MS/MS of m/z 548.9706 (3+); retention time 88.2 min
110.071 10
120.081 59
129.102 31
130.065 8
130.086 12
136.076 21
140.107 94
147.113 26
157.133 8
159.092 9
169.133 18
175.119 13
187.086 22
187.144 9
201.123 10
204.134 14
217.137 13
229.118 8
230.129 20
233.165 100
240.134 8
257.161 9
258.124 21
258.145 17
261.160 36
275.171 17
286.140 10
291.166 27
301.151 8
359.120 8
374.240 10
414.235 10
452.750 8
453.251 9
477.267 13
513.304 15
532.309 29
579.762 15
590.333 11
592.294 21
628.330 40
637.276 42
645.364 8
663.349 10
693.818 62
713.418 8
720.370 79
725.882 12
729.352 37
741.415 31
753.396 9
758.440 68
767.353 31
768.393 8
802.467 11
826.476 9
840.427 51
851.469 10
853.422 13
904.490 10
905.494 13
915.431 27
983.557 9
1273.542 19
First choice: KGDIVDIK(+56.03)GMGTVQK 90%
Mods: propionylation on K8
Share of listed intensity explained: 27%
Backbone bonds with an ion: 11 of 14
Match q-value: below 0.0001
Protein's organism: Homo sapiens
Observed mass: 1643.890 Da
Residues whose order the peaks leave open: K1-D3, G11-T12
Peak annotations:
y1-H2O 129.102
y1-NH3 130.086
y1 147.113
y2-H2O 257.161
y2-NH3 258.145
y2 275.171
internal GDI 286.140
b3 301.151
y3 374.240
b4 414.235
y8++ 452.750
y8++ isotope 453.251
b5 513.304
y5 532.309
b6 628.330
y6 663.349
a7 713.418
y7 720.370
b7 741.415
y8 904.490

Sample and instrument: Organisms in this study: Escherichia coli and Homo sapiens. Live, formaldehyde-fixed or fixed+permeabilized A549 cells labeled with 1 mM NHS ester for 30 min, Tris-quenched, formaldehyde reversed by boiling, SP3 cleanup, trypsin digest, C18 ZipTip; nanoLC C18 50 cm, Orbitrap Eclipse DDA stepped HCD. The peptides come from proteins digested with trypsin. The instrument was Orbitrap Eclipse, and the fragmentation method was HCD.